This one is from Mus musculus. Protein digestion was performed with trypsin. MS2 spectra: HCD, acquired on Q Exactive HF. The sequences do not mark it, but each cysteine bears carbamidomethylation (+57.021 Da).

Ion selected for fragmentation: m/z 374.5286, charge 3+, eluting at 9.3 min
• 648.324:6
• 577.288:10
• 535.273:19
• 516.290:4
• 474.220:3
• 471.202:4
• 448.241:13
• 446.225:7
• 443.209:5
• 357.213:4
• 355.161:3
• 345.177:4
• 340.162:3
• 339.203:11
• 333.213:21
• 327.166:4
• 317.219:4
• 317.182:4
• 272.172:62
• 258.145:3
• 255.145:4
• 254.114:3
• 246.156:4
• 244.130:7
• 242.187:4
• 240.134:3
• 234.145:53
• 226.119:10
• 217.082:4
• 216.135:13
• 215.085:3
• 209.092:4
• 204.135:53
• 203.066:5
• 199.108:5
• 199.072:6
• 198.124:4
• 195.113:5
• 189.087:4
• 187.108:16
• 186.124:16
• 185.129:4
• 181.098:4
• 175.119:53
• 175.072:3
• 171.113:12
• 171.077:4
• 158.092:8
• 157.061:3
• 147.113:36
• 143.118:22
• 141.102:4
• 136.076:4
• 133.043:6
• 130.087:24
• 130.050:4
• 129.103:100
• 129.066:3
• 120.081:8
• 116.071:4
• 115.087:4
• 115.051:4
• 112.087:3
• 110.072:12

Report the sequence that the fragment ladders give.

A precursor at m/z 374.5286 with charge 3+ means a neutral mass of 1120.564 Da.

From the C-terminus, the y series, with water plus one proton (19.018) as its origin:
y1 147.113: +128.095 = K
y2 234.145: +87.032 = S
y3 333.213: +99.068 = V
y4 448.241: +115.028 = D
y5 535.273: +87.032 = S
From the end of the y ladder to the whole peptide (MH+): 586.30 = a stretch that the mass alone does not identify

b series, N-terminal end first, starting from the mass of a proton (1.007):
b2 242.187: +241.180 = a gap consistent with K + L/I
b3 357.213: +115.026 = D

Given the precursor mass, the b ion at 357.213 and the y ion at 535.273 break bonds that are 230.09 apart: a gap consistent with E + T, or M + V

These singly charged ions give only part of the sequence: [241.180]D[230.09]SDVSK.

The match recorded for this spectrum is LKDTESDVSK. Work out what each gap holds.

241.180 = LK (calculated 241.179)
230.09 = TE (calculated 230.090)
Total: 1120.561 Da calculated, 1120.564 Da from the precursor.

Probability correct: 99%
What each peak is: 129.10 is y1-H2O+ | 130.09 is y1-NH3+ | 147.11 is y1+ | 216.14 is y2-H2O+ | 234.15 is y2+ | 242.19 is b2+ | 327.17 is int KDT-H2O | 333.21 is y3+ | 339.20 is b3-H2O+ | 345.18 is int KDT | 357.21 is b3+ | 448.24 is y4+ | 474.22 is int KDTE | 535.27 is y5+